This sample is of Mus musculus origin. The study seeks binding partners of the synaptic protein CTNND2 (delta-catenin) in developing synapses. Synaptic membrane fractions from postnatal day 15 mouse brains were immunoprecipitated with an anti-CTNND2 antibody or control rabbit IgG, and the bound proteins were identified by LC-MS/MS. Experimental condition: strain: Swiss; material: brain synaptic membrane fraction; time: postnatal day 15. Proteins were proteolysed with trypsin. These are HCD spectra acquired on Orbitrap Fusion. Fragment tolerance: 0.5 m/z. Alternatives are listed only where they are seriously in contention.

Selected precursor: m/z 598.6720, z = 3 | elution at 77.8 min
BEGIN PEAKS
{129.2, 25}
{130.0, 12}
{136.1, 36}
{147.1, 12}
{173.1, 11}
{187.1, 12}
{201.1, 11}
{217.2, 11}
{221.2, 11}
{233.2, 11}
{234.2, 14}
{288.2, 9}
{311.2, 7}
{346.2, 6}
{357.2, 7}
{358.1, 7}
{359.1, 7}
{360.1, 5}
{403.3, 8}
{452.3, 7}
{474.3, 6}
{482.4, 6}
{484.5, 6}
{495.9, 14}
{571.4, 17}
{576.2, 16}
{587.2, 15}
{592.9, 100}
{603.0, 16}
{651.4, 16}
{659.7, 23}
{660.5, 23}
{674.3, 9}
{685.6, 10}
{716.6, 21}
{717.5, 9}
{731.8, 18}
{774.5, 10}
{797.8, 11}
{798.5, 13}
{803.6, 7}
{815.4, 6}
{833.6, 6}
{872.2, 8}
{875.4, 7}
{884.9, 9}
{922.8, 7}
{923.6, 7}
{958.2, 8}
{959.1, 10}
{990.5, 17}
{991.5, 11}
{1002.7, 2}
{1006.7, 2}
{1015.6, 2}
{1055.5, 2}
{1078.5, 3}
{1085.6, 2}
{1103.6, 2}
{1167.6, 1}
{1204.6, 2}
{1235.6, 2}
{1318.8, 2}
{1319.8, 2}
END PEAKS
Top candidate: QAYLNTISSLKDLISK - very high
Calculated mass: 1792.9935 Da
Bonds covered: 11 of 15
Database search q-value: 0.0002
Measured neutral mass: 1792.994 Da
Order not fixed by the main ion series: S9-K11, D12-I14
Annotated peaks: 129.2 (y(1)-H2O); 136.1 (Y immonium); 147.1 (y(1)); 217.2 (y(2)-NH3); 234.2 (y(2)); 288.2 (y(5)++); 452.3 (y(8)++); 495.9 (y(9)++); 592.9 (p-H2O+++); 603.0 (y(11)++); 659.7 (y(12)++ or b(12)-NH3++); 674.3 (b(6)-NH3); 685.6 (y(6)-H2O); 716.6 (y(13)++); 797.8 (y(14)++); 815.4 (b(15)-H2O++); 833.6 (y(15)++); 990.5 (y(9)); 991.5 (y(9) iso1); 1103.6 (y(10)); 1204.6 (y(11)); 1318.8 (y(12))